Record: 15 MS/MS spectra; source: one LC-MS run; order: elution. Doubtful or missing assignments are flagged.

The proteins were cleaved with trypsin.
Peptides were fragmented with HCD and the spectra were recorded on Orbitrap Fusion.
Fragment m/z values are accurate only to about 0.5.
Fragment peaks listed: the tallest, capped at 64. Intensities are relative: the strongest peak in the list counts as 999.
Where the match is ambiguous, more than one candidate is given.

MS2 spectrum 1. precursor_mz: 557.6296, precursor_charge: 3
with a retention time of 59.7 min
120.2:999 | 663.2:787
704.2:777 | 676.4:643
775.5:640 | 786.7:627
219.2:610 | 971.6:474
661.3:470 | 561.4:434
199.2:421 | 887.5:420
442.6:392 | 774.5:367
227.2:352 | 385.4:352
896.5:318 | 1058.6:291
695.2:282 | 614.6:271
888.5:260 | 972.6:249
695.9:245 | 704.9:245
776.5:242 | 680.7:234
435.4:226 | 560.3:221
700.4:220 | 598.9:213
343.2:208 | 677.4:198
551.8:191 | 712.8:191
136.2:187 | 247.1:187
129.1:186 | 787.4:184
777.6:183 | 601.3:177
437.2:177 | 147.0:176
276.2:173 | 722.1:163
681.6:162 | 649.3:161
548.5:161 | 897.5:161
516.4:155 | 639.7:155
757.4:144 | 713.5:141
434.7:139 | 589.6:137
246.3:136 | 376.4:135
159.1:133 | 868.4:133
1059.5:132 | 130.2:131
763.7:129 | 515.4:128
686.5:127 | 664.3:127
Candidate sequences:
1) VFQTHSPVVDSIS(+27.99)VK (60%)
2) VFQTHSPVVDS(+27.99)ISVK (30%)
Same sequence; the site is what is uncertain.
Neutral mass: 1669.867 Da
Identified fragments (best match): {"F immonium": 120.2, "y1+": 147.0, "a2+": 219.2, "y2+": 246.3, "b2+": 247.1, "precursor-H2O+++": 551.8, "y5+": 561.4, "y6+": 676.4, "y6+ M+1": 677.4, "b6+": 700.4, "b13++": 713.5, "y7-H2O+": 757.4, "y7+": 775.5, "y7+ M+1": 776.5, "y14++": 786.7, "b8+": 896.5, "b8+ M+1": 897.5, "y9+": 971.6, "y9+ M+1": 972.6, "y10+": 1058.6, "y10+ M+1": 1059.5}

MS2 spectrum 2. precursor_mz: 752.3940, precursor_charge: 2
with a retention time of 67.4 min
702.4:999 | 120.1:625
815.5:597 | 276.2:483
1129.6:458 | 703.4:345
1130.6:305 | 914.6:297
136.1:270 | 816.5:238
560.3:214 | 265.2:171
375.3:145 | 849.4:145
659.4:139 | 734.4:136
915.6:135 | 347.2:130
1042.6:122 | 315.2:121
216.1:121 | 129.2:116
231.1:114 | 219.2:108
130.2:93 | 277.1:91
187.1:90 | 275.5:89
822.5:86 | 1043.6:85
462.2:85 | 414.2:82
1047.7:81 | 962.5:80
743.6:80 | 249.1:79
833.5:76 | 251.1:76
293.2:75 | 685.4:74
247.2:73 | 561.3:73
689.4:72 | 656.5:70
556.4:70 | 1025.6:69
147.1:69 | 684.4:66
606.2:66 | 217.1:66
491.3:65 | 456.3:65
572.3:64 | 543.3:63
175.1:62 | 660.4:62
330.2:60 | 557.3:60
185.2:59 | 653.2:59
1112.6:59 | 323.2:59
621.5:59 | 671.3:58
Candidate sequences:
1) GAFVSQVLPNS(+27.99)SAAK (45%)
2) GAFVSQVLPNSS(+27.99)AAK (45%)
Same sequence; the site is what is uncertain.
Neutral mass: 1502.773 Da
Identified fragments (best match): {"F immonium": 120.1, "b2+": 129.2, "y1+": 147.1, "b3+": 276.2, "a4+": 347.2, "b4+": 375.3, "b5+": 462.2, "y5+": 491.3, "b6-H2O+": 572.3, "b7-H2O+": 671.3, "y7-H2O+": 684.4, "y7-NH3+": 685.4, "b7+": 689.4, "y7+": 702.4, "y7+ M+1": 703.4, "precursor-H2O++": 743.6, "y8+": 815.5, "y8+ M+1": 816.5, "y9+": 914.6, "y9+ M+1": 915.6, "y10-NH3+": 1025.6, "y10+": 1042.6, "y10+ M+1": 1043.6, "y11-NH3+": 1112.6, "y11+": 1129.6, "y11+ M+1": 1130.6}

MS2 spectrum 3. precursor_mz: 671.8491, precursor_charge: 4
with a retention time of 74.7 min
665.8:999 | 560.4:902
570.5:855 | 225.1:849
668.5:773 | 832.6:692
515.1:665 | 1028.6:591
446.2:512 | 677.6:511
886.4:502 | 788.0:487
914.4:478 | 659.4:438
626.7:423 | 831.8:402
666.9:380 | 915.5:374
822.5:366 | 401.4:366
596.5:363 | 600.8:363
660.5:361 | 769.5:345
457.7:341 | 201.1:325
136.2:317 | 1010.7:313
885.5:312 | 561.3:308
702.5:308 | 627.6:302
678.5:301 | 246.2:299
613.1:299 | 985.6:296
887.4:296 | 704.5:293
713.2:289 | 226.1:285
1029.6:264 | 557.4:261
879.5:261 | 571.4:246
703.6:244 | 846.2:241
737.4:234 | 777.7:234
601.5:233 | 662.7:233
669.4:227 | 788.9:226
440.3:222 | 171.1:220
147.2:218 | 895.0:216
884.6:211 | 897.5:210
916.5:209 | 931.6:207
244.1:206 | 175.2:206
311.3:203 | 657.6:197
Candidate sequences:
1) SHPVDHQLPAGITAECPTQTEIVLK (90%)
Neutral mass: 2683.367 Da
Identified fragments: {"y1+": 147.2, "b2+": 225.1, "b7++": 401.4, "b8++": 457.7, "y9++": 515.1, "b11++": 570.5, "y5+": 601.5, "b12++": 626.7, "b13++": 677.6, "y6+": 702.5, "b14++": 713.2, "b15++": 777.7, "b8-NH3+": 897.5, "b8+": 914.4, "y8+": 931.6, "y9+": 1028.6, "y9+ M+1": 1029.6}

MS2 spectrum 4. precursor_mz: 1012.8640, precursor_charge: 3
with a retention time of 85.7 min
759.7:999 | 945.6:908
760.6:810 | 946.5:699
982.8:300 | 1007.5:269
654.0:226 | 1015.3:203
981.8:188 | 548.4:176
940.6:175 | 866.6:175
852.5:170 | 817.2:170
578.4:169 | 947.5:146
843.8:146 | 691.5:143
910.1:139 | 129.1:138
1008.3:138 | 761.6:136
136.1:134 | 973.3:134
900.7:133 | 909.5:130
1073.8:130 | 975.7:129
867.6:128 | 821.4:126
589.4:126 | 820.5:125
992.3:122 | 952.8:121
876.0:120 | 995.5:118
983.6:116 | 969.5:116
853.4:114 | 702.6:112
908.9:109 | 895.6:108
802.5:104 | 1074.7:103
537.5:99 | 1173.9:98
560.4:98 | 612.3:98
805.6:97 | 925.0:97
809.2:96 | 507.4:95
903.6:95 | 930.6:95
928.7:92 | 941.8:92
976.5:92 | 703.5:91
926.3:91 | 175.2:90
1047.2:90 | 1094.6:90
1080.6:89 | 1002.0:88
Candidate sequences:
1) LAQQHIEGHYQVDPSLFKPNADFLLR (99%)
Theoretical neutral mass: 3035.5617 Da; Precursor mass error: +2.8 ppm; Intensity explained: 47%; Bonds covered: 14 of 25; Neutral mass: 3035.570 Da; Peptide ends: one end was not made by the enzyme
Identified fragments: {"Y immonium": 136.1, "y1+": 175.2, "y9++": 537.5, "y4+": 548.4, "b5-H2O+": 560.4, "b5+": 578.4, "b10++": 589.4, "b6+": 691.5, "y13++": 759.7, "b7-H2O+": 802.5, "b14++": 809.2, "y14++": 817.2, "b7+": 820.5, "b15++": 852.5, "y15++": 866.6, "y16++": 930.6, "y8+": 945.6, "y8+ M+1": 946.5, "b17++": 982.8, "y9+": 1073.8, "y9+ M+1": 1074.7, "y18++": 1080.6, "y20++": 1173.9}

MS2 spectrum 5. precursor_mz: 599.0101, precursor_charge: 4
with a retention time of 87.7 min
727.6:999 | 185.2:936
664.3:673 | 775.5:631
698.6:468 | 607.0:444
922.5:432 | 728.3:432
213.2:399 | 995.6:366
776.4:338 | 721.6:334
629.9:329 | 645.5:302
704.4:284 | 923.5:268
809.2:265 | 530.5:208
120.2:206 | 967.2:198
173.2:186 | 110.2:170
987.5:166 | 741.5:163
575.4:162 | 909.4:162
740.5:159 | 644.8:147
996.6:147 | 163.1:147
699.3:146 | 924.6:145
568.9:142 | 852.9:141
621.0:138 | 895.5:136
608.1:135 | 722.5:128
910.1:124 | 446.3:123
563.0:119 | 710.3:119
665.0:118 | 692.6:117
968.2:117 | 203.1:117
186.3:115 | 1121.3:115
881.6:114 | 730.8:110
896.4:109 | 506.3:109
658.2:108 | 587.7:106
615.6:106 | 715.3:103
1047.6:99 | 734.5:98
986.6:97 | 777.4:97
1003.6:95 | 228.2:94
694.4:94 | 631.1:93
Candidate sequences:
1) VLSCGN[+0.9840]GGSHCDAMHFAEELTGR with an M+1 precursor (90%)
Neutral mass: 2392.011 Da (M+1 peak)
Identified fragments: {"H immonium": 110.2, "F immonium": 120.2, "a2+": 185.2, "b2+": 213.2, "y4+": 446.3, "y9++": 530.5, "y15+++": 568.9, "y5+": 575.4, "y17+++ or b18+++": 607.0, "y19+++": 664.3, "y20+++": 698.6, "y6+": 704.4, "y13++": 740.5, "y7+": 775.5, "y14++ or b16++": 809.2, "b10-H2O+": 895.5, "b18++ or y17++": 909.4, "y8+": 922.5, "y8+ M+1": 923.5, "y18++": 967.2, "y19-H2O++": 986.6, "y19++": 995.6}

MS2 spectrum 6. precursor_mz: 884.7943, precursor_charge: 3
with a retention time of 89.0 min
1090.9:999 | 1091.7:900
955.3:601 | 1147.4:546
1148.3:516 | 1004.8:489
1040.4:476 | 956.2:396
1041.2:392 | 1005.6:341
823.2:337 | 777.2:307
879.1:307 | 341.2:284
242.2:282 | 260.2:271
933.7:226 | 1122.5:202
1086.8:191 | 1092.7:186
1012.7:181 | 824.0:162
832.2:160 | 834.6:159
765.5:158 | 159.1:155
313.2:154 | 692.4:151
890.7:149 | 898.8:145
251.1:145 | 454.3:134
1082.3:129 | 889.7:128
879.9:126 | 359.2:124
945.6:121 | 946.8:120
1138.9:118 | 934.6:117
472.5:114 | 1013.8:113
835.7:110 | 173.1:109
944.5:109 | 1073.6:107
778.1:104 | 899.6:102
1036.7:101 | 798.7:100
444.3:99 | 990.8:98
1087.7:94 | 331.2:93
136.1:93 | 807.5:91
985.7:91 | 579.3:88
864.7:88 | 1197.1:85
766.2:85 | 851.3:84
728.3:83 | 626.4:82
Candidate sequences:
1) TGTVLTAVLQ(+0.98)DHGTLAEHDIYIAGR (90%)
Theoretical neutral mass: 2651.3555 Da; Precursor mass error: +2.1 ppm; Intensity explained: 49%; Bonds covered: 15 of 24; Neutral mass: 2651.361 Da
Identified fragments: {"Y immonium": 136.1, "b2+": 159.1, "b3-H2O+": 242.2, "b3+": 260.2, "a4+": 331.2, "b4-H2O+": 341.2, "b4+": 359.2, "a5+": 444.3, "b5-H2O+": 454.3, "y5+": 579.3, "b7-H2O+": 626.4, "y6+": 692.4, "y21+++": 765.5, "y14++": 777.2, "y22+++": 798.7, "y7+": 807.5, "y15++": 834.6, "y24+++": 851.3, "precursor-H2O+++": 879.1, "y8+": 944.5, "y17++": 955.3, "b10+": 985.7, "y18++": 1004.8, "y19++": 1040.4, "y9+": 1073.6, "y20++": 1090.9, "y21++": 1147.4, "y22++": 1197.1}

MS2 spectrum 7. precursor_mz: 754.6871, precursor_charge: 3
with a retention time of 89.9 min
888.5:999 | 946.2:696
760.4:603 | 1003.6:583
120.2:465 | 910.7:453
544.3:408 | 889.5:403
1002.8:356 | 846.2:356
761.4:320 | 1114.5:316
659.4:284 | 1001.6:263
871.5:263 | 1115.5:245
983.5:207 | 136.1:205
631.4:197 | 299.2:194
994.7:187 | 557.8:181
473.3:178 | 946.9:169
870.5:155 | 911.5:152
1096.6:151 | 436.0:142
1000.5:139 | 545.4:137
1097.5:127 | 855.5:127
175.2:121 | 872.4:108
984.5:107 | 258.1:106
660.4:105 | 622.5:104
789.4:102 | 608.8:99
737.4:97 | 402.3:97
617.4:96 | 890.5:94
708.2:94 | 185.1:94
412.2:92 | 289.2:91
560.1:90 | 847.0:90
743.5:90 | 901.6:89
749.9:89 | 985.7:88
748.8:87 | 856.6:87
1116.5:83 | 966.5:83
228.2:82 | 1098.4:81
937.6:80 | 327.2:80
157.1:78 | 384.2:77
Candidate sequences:
1) SGLNAENYENFIQTDAAINR + a sodium ion in place of a proton (+21.982 Da) (site open) (90%)
Neutral mass: 2261.039 Da
Identified fragments: {"F immonium": 120.2, "Y immonium": 136.1, "y1-H2O+": 157.1, "y1+": 175.2, "b3+": 258.1, "y2+": 289.2, "y3-H2O+": 384.2, "y3+": 402.3, "y4+": 473.3, "y5+": 544.3, "y5+ M+1": 545.4, "b10++": 557.8, "b11++": 631.4, "y6+": 659.4, "y6+ M+1": 660.4, "precursor-H2O+++": 748.8, "y7+": 760.4, "y7+ M+1": 761.4, "y8-H2O+": 870.5, "b8+ or y8-NH3+": 871.5, "y8+": 888.5, "y8+ M+1": 889.5, "y15-H2O++": 901.6, "y15++": 910.7, "y16++": 946.2, "b9-NH3+ or y9-H2O+": 983.5, "b9+": 1000.5, "y9+": 1001.6, "y17++": 1002.8, "b10+": 1114.5, "b10+ M+1": 1115.5}

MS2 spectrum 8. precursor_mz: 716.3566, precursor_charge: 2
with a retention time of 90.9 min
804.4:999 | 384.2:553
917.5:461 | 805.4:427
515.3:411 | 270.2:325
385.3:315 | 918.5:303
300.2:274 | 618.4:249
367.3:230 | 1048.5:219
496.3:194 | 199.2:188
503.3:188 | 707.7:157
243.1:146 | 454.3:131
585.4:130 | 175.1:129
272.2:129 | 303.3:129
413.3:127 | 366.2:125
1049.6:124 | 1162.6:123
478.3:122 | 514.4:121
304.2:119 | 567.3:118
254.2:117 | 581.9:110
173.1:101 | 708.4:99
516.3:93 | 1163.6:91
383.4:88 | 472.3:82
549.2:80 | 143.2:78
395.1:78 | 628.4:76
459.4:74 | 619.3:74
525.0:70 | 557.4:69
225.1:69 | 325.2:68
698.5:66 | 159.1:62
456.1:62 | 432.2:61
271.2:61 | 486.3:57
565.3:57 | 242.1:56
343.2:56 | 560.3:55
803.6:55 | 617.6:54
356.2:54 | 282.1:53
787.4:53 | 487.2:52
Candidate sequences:
1) (+27.99)-IGANMIWDAEKR (90%)
Theoretical neutral mass: 1430.6976 Da; Precursor mass error: +0.7 ppm; Intensity explained: 65%; Bonds covered: 10 of 11; Neutral mass: 1430.699 Da
Identified fragments: {"W immonium": 159.1, "y1+": 175.1, "b2+": 199.2, "a3+": 242.1, "b3+": 270.2, "y2+": 303.3, "a4+": 356.2, "b4-H2O+": 366.2, "b4-NH3+": 367.3, "b4+": 384.2, "y3+": 432.2, "y7++": 459.4, "y4-NH3+": 486.3, "y4+": 503.3, "b5+": 515.3, "b5+ M+1": 516.3, "y8++": 525.0, "y9++": 581.9, "y10++": 617.6, "y5+": 618.4, "y5+ M+1": 619.3, "b6+": 628.4, "precursor-H2O++": 707.7, "y6-NH3+": 787.4, "y6+": 804.4, "y6+ M+1": 805.4, "y7+": 917.5, "y7+ M+1": 918.5, "y8+": 1048.5, "y8+ M+1": 1049.6, "y9+": 1162.6, "y9+ M+1": 1163.6}

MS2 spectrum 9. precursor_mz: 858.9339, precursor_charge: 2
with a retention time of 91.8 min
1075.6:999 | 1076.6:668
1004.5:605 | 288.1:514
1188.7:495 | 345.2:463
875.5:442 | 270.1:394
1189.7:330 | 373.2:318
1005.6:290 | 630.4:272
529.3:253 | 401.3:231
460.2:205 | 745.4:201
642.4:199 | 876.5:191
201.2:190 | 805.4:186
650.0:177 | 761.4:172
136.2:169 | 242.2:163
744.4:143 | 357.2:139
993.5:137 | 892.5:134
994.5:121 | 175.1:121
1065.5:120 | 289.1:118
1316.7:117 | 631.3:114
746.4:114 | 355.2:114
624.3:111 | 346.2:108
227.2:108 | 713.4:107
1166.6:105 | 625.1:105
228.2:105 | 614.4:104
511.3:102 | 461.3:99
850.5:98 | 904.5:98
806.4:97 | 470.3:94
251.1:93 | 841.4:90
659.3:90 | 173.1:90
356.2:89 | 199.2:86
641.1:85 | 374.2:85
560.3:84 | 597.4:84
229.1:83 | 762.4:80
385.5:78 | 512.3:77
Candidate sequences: not identified
Neutral mass: 1715.853 Da

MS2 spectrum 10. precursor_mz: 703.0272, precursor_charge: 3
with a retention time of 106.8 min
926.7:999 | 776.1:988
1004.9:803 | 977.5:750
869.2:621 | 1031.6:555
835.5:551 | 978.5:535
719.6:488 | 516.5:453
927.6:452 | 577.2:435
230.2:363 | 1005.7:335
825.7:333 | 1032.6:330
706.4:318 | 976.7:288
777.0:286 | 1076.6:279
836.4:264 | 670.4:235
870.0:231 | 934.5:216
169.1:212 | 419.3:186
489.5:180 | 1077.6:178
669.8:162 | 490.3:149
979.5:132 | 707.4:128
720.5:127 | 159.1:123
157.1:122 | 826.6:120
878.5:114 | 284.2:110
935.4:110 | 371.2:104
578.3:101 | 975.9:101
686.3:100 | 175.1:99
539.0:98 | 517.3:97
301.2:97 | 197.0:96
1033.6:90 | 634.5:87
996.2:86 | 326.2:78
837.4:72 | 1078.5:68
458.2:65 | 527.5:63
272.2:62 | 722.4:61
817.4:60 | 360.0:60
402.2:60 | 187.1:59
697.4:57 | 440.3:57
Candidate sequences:
1) VGVDSVLVADVPVEESAPFR, carrying a sodium ion in place of a proton (+21.982 Da) at an undetermined site (90%)
Neutral mass: 2106.060 Da
Identified fragments: {"b2+ or y1-H2O+": 157.1, "y1+": 175.1, "b4+": 371.2, "y3-NH3+": 402.2, "y3+": 419.3, "b5-H2O+": 440.3, "b5+": 458.2, "b10++": 489.5, "y4+": 490.3, "y9++": 516.5, "b11++": 539.0, "y5+": 577.2, "y5+ M+1": 578.3, "y11++": 634.5, "y12++": 669.8, "b7+": 670.4, "precursor-H2O+++": 697.4, "y6+": 706.4, "y6+ M+1": 707.4, "y13++": 719.6, "y14++": 776.1, "y7-H2O+": 817.4, "y15++": 825.7, "y7+": 835.5, "y7+ M+1": 836.4, "y16++": 869.2, "y17++": 926.7, "y8+": 934.5, "y8+ M+1": 935.4, "y18++": 975.9, "b10+": 977.5, "b10+ M+1": 978.5, "y19++": 1004.9, "y9+": 1031.6, "y9+ M+1": 1032.6, "b11+": 1076.6, "b11+ M+1": 1077.6}

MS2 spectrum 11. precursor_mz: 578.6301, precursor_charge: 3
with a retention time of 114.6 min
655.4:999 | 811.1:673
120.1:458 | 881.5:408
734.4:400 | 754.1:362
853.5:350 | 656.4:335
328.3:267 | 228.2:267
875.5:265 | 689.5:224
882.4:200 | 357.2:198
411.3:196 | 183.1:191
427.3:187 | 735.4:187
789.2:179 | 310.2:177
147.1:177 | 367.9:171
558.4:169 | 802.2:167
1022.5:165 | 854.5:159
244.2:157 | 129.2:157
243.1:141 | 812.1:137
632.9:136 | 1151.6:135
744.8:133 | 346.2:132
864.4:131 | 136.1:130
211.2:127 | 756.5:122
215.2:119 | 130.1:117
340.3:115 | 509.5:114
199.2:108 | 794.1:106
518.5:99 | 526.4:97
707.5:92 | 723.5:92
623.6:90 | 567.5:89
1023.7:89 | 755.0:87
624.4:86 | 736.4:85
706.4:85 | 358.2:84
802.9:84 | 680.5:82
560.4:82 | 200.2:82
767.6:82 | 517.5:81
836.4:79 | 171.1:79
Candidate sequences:
1) LNELLEFPTPFTYK with a sodium ion in place of a proton (+21.982 Da) (unlocalised) (90%)
Neutral mass: 1732.868 Da
Identified fragments: {"F immonium": 120.1, "y1-H2O+": 129.2, "Y immonium": 136.1, "y1+": 147.1, "b2-NH3+": 211.2, "b2+": 228.2, "y2+": 310.2, "y5++": 328.3, "b3+": 357.2, "y3+": 411.3, "y7++": 427.3, "y4+": 558.4, "y10++": 632.9, "y5+": 655.4, "y5+ M+1": 656.4, "y11++": 689.5, "a6+": 706.4, "b6+": 734.4, "b6+ M+1": 735.4, "y12++": 754.1, "y6+": 756.5, "y13++": 811.1, "y7-NH3+": 836.4, "y7+": 853.5, "y7+ M+1": 854.5, "b7+": 881.5, "b7+ M+1": 882.4, "y9+": 1151.6}

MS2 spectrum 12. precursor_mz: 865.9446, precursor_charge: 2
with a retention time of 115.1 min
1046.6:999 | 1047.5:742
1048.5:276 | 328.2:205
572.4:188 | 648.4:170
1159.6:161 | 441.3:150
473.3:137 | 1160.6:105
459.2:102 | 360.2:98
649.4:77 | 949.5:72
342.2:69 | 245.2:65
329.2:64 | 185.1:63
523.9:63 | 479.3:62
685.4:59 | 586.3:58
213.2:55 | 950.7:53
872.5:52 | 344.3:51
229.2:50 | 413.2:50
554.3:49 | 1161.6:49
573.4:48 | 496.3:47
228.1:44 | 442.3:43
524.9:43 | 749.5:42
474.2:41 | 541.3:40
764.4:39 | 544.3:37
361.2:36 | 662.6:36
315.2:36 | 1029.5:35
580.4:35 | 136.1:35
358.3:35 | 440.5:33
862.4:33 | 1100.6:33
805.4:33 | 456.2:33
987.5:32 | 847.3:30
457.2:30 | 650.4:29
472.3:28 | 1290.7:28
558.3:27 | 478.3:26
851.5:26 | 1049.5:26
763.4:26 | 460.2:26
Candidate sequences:
1) VLDLMLPGEDGLSICR (90%)
Neutral mass: 1729.875 Da
Identified fragments: {"a2+": 185.1, "b2+": 213.2, "b3+": 328.2, "a4+": 413.2, "b4+": 441.3, "b4+ M+1": 442.3, "y4+": 478.3, "y10++": 523.9, "a5+": 544.3, "b5-H2O+": 554.3, "b5+": 572.4, "y11++": 580.4, "y6+": 648.4, "y6+ M+1": 649.4, "b6+": 685.4, "y7+": 763.4, "y9+": 949.5, "y9+ M+1": 950.7, "y10-NH3+": 1029.5, "y10+": 1046.6, "y10+ M+1": 1047.5, "y11+": 1159.6, "y11+ M+1": 1160.6, "y12+": 1290.7}

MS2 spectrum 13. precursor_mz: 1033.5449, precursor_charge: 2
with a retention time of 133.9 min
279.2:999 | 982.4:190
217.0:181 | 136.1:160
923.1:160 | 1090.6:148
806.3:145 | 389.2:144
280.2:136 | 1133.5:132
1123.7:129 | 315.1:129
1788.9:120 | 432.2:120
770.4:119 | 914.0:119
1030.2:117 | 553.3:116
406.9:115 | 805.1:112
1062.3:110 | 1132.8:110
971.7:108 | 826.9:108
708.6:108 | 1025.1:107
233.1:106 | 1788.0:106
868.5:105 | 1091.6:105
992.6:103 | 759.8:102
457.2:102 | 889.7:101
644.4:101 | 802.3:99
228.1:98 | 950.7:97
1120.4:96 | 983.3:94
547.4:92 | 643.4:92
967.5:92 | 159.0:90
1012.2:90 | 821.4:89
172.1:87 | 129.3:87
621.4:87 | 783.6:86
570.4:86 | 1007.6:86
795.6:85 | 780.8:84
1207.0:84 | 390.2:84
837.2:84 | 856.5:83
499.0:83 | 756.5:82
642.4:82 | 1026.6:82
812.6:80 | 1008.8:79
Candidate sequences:
1) MLSGLYGVLRPLDLMQPY (80%)
Neutral mass: 2065.075 Da
Identified fragments: {"Y immonium": 136.1, "a2+": 217.0, "y2+": 279.2, "b4+": 389.2, "y3+": 406.9, "b13++": 708.6, "b8+": 821.4, "b10+": 1090.6, "b10+ M+1": 1091.6, "b16+": 1788.0, "b16+ M+1": 1788.9}

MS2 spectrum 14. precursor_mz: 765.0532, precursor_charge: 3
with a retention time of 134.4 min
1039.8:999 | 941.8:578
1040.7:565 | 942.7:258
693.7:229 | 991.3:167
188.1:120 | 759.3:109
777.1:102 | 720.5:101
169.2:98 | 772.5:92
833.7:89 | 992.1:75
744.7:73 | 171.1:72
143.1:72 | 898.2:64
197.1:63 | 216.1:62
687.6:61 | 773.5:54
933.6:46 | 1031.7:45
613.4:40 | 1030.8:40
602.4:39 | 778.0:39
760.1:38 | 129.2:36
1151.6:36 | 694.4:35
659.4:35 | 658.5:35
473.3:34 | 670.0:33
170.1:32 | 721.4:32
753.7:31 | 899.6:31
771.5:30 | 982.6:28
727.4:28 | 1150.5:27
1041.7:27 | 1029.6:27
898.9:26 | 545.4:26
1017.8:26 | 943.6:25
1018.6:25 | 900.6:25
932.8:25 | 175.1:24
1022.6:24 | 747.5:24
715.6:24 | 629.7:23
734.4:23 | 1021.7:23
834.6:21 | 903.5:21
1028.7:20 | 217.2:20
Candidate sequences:
1) NTPVSELITLGENMGLENLAR + a sodium ion in place of a proton (+21.982 Da) (site open) (90%)
Neutral mass: 2292.138 Da
Identified fragments: {"y1+": 175.1, "a2+": 188.1, "b2+": 216.1, "y4+": 473.3, "y5+": 602.4, "y11++": 613.4, "y12++": 670.0, "y6+": 715.6, "y13++": 720.5, "precursor-H2O+++": 759.3, "y7+": 772.5, "y7+ M+1": 773.5, "y14++": 777.1, "y15++": 833.7, "y16++": 898.2, "y8+": 903.5, "y17++": 941.8, "y18++": 991.3, "y19++": 1039.8}

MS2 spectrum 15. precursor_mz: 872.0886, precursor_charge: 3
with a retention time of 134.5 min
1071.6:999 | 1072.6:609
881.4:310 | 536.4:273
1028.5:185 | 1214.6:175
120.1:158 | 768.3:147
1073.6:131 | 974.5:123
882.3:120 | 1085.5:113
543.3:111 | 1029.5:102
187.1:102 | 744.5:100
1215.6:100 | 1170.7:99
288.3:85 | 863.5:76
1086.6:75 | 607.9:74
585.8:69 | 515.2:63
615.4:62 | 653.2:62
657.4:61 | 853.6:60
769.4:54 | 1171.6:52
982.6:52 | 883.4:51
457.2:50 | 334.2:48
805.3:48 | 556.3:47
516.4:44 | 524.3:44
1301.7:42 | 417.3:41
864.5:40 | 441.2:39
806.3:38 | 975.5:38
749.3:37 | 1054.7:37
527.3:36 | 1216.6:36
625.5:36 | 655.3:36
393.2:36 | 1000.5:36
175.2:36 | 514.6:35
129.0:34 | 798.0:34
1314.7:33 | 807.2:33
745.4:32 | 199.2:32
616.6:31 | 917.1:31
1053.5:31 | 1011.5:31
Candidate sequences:
1) (+27.99)-LHNMEDLFGEVMVPTEEVVEIR (85%)
Theoretical neutral mass: 2613.2455 Da; Precursor mass error: -0.6 ppm; Intensity explained: 78%; Bonds covered: 17 of 21; Neutral mass: 2613.244 Da
Identified fragments: {"F immonium": 120.1, "y1+": 175.2, "y2+": 288.3, "b3+": 393.2, "y3+": 417.3, "b7++": 441.2, "b4+": 524.3, "y9++": 536.4, "b9++": 543.3, "y10++": 585.8, "b10++": 607.9, "y5+": 615.4, "b5+": 653.2, "b11++": 657.4, "y6+": 744.5, "y6+ M+1": 745.4, "b6+": 768.3, "b6+ M+1": 769.4, "b7+": 881.4, "b7+ M+1": 882.3, "y8+": 974.5, "y8+ M+1": 975.5, "b8-NH3+": 1011.5, "b8+": 1028.5, "b8+ M+1": 1029.5, "y9-H2O+": 1053.5, "y9-NH3+": 1054.7, "y9+": 1071.6, "y9+ M+1": 1072.6, "b9+": 1085.5, "b9+ M+1": 1086.6, "y10+": 1170.7, "y10+ M+1": 1171.6, "b10+": 1214.6, "b10+ M+1": 1215.6, "y11+": 1301.7}